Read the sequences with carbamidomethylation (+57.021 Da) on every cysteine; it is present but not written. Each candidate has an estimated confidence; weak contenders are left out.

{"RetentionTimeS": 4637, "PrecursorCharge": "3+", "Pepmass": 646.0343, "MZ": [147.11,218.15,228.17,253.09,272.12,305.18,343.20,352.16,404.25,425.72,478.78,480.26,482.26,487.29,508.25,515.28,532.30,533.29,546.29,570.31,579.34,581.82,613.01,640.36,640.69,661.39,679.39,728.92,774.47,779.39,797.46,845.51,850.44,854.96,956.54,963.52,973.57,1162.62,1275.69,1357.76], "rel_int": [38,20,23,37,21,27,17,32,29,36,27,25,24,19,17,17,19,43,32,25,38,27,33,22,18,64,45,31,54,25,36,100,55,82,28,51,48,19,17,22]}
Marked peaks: y1 (147.11), y2 (218.15), y3 (305.18), y4 (404.25), y5 (533.29), y6 (661.39), y7 (774.47), y8 (845.51), y9 (973.57), y9 2+ (487.29), y13 (1357.76), y13 2+ (679.39), y14 2+ (728.92), y15 2+ (797.46), y16 2+ (854.96), y16 3+ (570.31), y17 3+ (613.01), b2 (228.17), b3 (343.20), b4 (480.26), b8 (850.44), b8 2+ (425.72), b9 (963.52), b9 2+ (482.26), b10 2+ (546.29), b11 (1162.62), b11 2+ (581.82), b12 (1275.69), y5-H2O (515.28), y9-NH3 (956.54), y9-NH3 2+ (478.78), p-NH3 3+ (640.36), int DH (253.09), int AEA (272.12), int DHV (352.16)
Call: VKDHVAEALQALKEVSAK (0.99)
Modifications: none
Calculated mass: 1935.0789 Da
Explained intensity: 91%
Backbone bonds with an ion: 15 of 17
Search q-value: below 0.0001
From protein: thioredoxin-dependent peroxiredoxin (BATR1942_01935, A0ABM5LUJ2)
Order taken from the database: A6-A8

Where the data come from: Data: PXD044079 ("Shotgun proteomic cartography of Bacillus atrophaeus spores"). Derived from Bacillus atrophaeus ATCC 9372. Conditions of this sample: strain: ATCC 9372; material: spores; extract: SDS-PAGE single band, trypsin digest. Proteolytic enzyme: trypsin. What were the spectra measured on? Q Exactive HF.